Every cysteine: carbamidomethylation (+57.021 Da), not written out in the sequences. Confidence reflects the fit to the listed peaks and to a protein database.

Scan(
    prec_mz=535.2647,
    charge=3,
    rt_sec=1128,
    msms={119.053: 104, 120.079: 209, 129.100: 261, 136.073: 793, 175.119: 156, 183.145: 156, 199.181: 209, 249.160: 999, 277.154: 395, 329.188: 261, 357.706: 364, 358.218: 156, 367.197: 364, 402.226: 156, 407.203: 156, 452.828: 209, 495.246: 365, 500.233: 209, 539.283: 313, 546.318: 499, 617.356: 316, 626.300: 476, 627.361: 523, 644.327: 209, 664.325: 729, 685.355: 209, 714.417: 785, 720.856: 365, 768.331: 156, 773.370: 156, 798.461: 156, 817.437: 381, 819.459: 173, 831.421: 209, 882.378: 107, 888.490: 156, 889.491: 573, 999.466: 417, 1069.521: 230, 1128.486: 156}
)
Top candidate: YLAKEPEFMQYGK 99%
PTMs: none
Theoretical neutral mass: 1602.7752 Da
Precursor mass error: -1.8 ppm
Explained intensity: 47%
Backbone bonds with an ion: 8 of 12
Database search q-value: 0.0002
Residues the ladder does not order: A3-K4, P6-E7, Y11-K13
Fragment annotation: 120.079: immonium F, 136.073: immonium Y, 249.160: a2, 277.154: b2, 367.197: y3, 495.246: y4, 500.233: y8^2, 626.300: y5, 664.325: y11^2, 685.355: b6-17, 720.856: y12^2, 773.370: y6, 831.421: b7, 999.466: y8, 1128.486: y9

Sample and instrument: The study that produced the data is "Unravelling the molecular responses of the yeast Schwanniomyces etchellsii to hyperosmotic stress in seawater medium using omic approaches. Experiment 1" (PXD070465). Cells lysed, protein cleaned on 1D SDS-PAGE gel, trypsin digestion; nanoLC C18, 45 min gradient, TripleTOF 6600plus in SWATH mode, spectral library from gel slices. Recorded for this sample: organism: Schwanniomyces etchellsii; strain: CECT 11406; material: yeast cells. Proteins were subjected to digestion with trypsin. Spectra from TripleTOF 6600+.